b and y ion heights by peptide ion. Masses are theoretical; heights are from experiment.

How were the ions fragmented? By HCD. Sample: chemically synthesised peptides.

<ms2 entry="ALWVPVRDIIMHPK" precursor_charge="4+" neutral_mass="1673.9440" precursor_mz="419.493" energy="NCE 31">
<m_z>147.113 185.128 191.116 244.166 256.636 313.178 371.208 381.224 402.566 435.588 505.284 512.265 554.818 567.329 603.345 625.349 652.879 738.433 745.919 853.460</m_z>
<rel>8 11 1 58 1 1 1 4 10 1 2 4 5 1 100 2 16 1 2 1</rel>
<assignment>"y1" "b2" "y3(2+)" "y2" "y4(2+)" "y5(2+)" "b3" "y3" "y10(3+)" "y11(3+)" "y8(2+)" "y4" "y9(2+)" "b5" "y10(2+)" "y5" "y11(2+)" "y6" "y12(2+)" "y7"</assignment>
</ms2>

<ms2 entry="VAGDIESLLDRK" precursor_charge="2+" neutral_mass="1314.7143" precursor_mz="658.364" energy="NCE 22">
<m_z>147.113 171.113 228.134 303.214 343.161 418.241 456.245 487.287 531.325 544.801 573.312 585.288 608.830 644.409 672.320 731.441 785.404 860.484 898.488 973.568 1013.515 1088.595 1145.616 1169.616 1216.653</m_z>
<rel>15 25 5 69 41 16 19 21 22 10 100 25 81 13 4 44 10 49 6 25 31 4 25 11 5</rel>
<assignment>"y1" "b2" "b3" "y2" "b4" "y3" "b5" "y8(2+)" "y4" "y9(2+)" "y10(2+)" "b6" "y11(2+)" "y5" "b7" "y6" "b8" "y7" "b9" "y8" "b10" "y9" "y10" "b11" "y11"</assignment>
</ms2>

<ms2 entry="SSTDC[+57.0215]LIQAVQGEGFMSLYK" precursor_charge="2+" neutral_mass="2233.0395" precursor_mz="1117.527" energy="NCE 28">
<m_z>147.113 310.176 423.260 510.292 641.333 664.261 777.345 845.423 905.403 976.440 1031.487 1159.545 1258.614 1260.589 1329.651 1457.709 1570.793</m_z>
<rel>10 15 9 49 33 63 54 45 28 36 100 89 65 12 76 71 13</rel>
<assignment>"y1" "y2" "y3" "y4" "y5" "b6" "b7" "y7" "b8" "b9" "y9" "y10" "y11" "b12" "y12" "y13" "y14"</assignment>
</ms2>

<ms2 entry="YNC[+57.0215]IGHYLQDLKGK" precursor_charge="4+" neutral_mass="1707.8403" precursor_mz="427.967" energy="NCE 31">
<m_z>147.113 204.134 223.160 278.114 280.674 332.229 344.703 386.880 424.575 438.144 445.313 477.919 551.306 560.340 579.817 636.359 688.399 716.374 801.483 964.546</m_z>
<rel>57 70 100 21 8 67 9 13 12 8 42 24 35 60 84 41 35 13 26 43</rel>
<assignment>"y1" "y2" "y4(2+)" "b2" "y5(2+)" "y3" "y6(2+)" "y10(3+)" "y11(3+)" "b3" "y4" "y12(3+)" "y9(2+)" "y5" "y10(2+)" "y11(2+)" "y6" "y12(2+)" "y7" "y8"</assignment>
</ms2>

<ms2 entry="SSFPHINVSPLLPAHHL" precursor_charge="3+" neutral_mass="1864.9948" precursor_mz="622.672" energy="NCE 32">
<m_z>132.102 175.071 269.161 287.658 322.140 344.200 392.193 406.220 441.727 449.269 477.257 485.243 533.769 574.310 590.311 669.336 687.394 772.938 783.378 800.478 882.447 897.531 969.479 984.562 1179.616 1292.700</m_z>
<rel>1 6 26 25 1 3 4 19 2 7 8 5 15 100 1 11 22 1 18 5 21 25 23 2 18 1</rel>
<assignment>"y1" "b2" "y2" "y5(2+)" "b3" "y6(2+)" "b7(2+)" "y3" "b8(2+)" "y8(2+)" "y4" "b9(2+)" "b10(2+)" "y5" "b11(2+)" "b6" "y6" "y14(2+)" "b7" "y7" "b8" "y8" "b9" "y9" "b11" "b12"</assignment>
</ms2>

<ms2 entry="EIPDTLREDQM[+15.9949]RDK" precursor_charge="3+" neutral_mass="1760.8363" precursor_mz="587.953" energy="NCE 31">
<m_z>147.113 243.134 347.171 547.256 565.276 603.798 654.322 693.335 711.836 760.362 808.373</m_z>
<rel>2 8 2 1 1 2 13 2 12 100 1</rel>
<assignment>"y1" "b2" "y5(2+)" "y8(2+)" "y4" "y9(2+)" "y10(2+)" "y5" "y11(2+)" "y12(2+)" "b13(2+)"</assignment>
</ms2>

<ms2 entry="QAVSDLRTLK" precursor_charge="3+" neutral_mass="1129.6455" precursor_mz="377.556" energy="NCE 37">
<m_z>147.113 200.103 259.176 260.197 299.171 315.719 361.245 373.232 416.748 436.235 492.777 517.346 630.430 745.457 832.489 931.557</m_z>
<rel>86 9 1 10 4 87 14 13 44 1 2 26 100 30 52 1</rel>
<assignment>"y1" "b2" "y4(2+)" "y2" "b3" "y5(2+)" "y3" "y6(2+)" "y7(2+)" "b8(2+)" "b9(2+)" "y4" "y5" "y6" "y7" "y8"</assignment>
</ms2>

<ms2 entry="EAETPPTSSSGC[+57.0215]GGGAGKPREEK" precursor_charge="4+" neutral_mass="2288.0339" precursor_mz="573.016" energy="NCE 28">
<m_z>147.113 201.087 330.130 415.872 434.879 463.889 492.900 521.911 543.289 587.944 620.295 623.304 651.815 653.978 695.331 738.847 782.363 832.886 881.413</m_z>
<rel>3 4 2 2 5 3 3 4 12 15 100 13 20 7 15 11 11 5 6</rel>
<assignment>"y1" "b2" "b3" "y12(3+)" "y13(3+)" "y14(3+)" "y15(3+)" "y16(3+)" "y11(2+)" "y18(3+)" "y19(3+)" "y12(2+)" "y13(2+)" "y20(3+)" "y14(2+)" "y15(2+)" "y16(2+)" "y17(2+)" "y18(2+)"</assignment>
</ms2>

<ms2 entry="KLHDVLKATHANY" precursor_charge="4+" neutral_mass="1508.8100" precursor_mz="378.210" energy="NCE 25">
<m_z>182.081 190.126 242.186 247.640 296.124 297.174 353.716 379.245 381.893 402.704 405.572 417.763 443.586 459.246 461.246 494.272 508.780 566.293 572.335 593.341 607.854 676.305 706.425</m_z>
<rel>32 1 3 3 1 4 7 2 15 1 23 2 100 1 1 7 3 3 13 4 9 1 2</rel>
<assignment>"y1" "b3(2+)" "b2" "b4(2+)" "y2" "b5(2+)" "b6(2+)" "b3" "b10(3+)" "y7(2+)" "b11(3+)" "b7(2+)" "b12(3+)" "y8(2+)" "y12(3+)" "b4" "y9(2+)" "y10(2+)" "b10(2+)" "b5" "b11(2+)" "y6" "b6"</assignment>
</ms2>

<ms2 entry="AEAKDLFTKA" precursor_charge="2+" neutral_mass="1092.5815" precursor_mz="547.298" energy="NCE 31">
<m_z>201.087 218.150 272.124 319.198 400.219 411.740 447.258 466.266 502.774 511.779 515.246 579.350 628.330 694.377 775.398 822.472 876.446 893.509 1022.552</m_z>
<rel>100 77 16 36 8 18 65 24 24 41 31 13 31 47 37 34 44 71 9</rel>
<assignment>"b2" "y2" "b3" "y3" "b4" "y7(2+)" "y8(2+)" "y4" "b9(2+)" "y9(2+)" "b5" "y5" "b6" "y6" "b7" "y7" "b8" "y8" "y9"</assignment>
</ms2>

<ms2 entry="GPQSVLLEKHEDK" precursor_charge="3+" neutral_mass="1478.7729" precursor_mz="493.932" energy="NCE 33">
<m_z>147.113 155.081 262.140 264.624 283.140 328.672 391.182 393.193 449.735 506.277 528.241 555.811 582.325 599.327 656.336 663.357 785.379 898.463 1011.547</m_z>
<rel>50 85 34 7 19 6 14 6 26 58 45 24 13 100 27 56 31 37 22</rel>
<assignment>"y1" "b2" "y2" "y4(2+)" "b3" "y5(2+)" "y3" "y6(2+)" "y7(2+)" "y8(2+)" "y4" "y9(2+)" "b6" "y10(2+)" "y5" "y11(2+)" "y6" "y7" "y8"</assignment>
</ms2>